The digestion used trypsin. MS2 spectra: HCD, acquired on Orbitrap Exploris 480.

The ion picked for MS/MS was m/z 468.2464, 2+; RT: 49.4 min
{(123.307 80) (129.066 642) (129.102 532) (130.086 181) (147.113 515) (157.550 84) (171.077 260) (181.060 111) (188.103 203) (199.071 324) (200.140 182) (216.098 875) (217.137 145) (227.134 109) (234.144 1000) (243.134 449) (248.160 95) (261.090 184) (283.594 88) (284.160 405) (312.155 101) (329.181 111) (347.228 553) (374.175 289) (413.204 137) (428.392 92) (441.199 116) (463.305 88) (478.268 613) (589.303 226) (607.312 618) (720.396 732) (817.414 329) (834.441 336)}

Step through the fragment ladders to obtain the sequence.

The precursor at m/z 468.2464 with charge 2+ has a neutral mass of 934.478 Da.

Reading the y ions from the C-terminus, with water plus a proton (19.018) as the start:
y1 147.113: +128.095 = K
y2 234.144: +87.031 = S
y3 347.228: +113.084 = L/I
y4 478.268: +131.040 = M
y5 607.312: +129.044 = E
y6 720.396: +113.084 = L/I
y7 834.441: +114.045 = N
Mass difference, last y ion to MH+: 101.04 = T

b series, N-terminal residue first, counted from a proton (1.007):
b2 216.098: +215.091 = possibly N + T, or Q + S
b3 329.181: +113.083 = L/I

For the matched peptide, TNLEMLSK, the calculated mass is 934.479 Da. The mass differences alone cannot distinguish L from I.

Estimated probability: 99%
Fragment annotation: 234.144 = y2; 216.098 = b2; 720.396 = y6; 607.312 = y5; 478.268 = y4; 347.228 = y3; 129.102 = y1-H2O; 147.113 = y1; 243.134 = int. LE; 834.441 = y7; 817.414 = y7-NH3; 199.071 = b2-NH3; 374.175 = int. LEM; 589.303 = y5-H2O; 188.103 = a2; 261.090 = int. EM; 130.086 = y1-NH3; 441.199 = b4-NH3; 329.181 = b3; 312.155 = b3-NH3